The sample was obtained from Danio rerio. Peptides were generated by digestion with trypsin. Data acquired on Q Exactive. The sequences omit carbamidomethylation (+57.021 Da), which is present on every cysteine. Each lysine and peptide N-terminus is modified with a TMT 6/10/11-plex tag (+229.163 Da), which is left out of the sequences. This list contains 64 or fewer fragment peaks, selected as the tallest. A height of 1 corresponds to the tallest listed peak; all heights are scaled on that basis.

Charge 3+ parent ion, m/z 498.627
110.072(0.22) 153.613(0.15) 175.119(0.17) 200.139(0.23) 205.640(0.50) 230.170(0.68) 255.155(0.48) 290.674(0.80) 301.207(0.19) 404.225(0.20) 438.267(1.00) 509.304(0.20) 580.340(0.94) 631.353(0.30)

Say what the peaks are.
  175.119 y1 +R
  404.225 y4 +SAA
  631.353 y6 +NI
  301.207 b1 +A
  438.267 b2 +H
  509.304 b3 +A
  255.155 b3++
  580.340 b4 +A
  290.674 b4++
  110.072 imm. H
  230.170 tag ion

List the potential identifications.
AHAALAVNISAAR
How sure: secure, 99%